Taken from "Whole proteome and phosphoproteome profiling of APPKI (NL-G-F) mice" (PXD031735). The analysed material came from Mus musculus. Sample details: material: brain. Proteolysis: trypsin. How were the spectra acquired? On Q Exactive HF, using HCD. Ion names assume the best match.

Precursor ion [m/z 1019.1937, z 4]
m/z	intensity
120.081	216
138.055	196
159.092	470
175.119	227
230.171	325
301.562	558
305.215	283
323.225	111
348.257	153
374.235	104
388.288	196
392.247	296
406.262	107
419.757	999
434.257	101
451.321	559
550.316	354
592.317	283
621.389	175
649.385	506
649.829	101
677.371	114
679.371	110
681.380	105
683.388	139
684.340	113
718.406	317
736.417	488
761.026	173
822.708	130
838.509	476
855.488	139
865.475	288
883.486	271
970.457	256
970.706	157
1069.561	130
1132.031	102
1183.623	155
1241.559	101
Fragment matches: y1 at 175.12 | y5 at 838.51 | y5++ at 419.76 | y8 at 1183.62 | y8++ at 592.32 | y9++ at 649.83 | b1 at 392.25 | b3 at 550.32 | b4 at 649.39 | b5 at 736.42 | b6 at 883.49 | b7 at 1069.56 | y10-H3PO4++ at 684.34 | b5-H2O at 718.41 | b6-H2O at 865.48 | a4 at 621.39 | a6 at 855.49 | immonium F at 120.08 | immonium W at 159.09 | tag ion at 305.22
Peptide candidates:
#1 [+304.2071]-STGVSFWTQDS[+79.9663]DENEQERQS[+79.9663]DTEDGSSK[+304.2071]R: 55%
#2 [+304.2071]-STGVSFWT[+79.9663]QDSDENEQERQS[+79.9663]DTEDGSSK[+304.2071]R: 25%
#3 [+304.2071]-STGVSFWT[+79.9663]QDS[+79.9663]DENEQERQSDTEDGSSK[+304.2071]R: 10%
The fragments leave the site open.
From protein: Protein phosphatase 1 regulatory subunit 12A (Ppp1r12a, Q9DBR7)
Residues: 851-879
Neutral mass: 4072.746 Da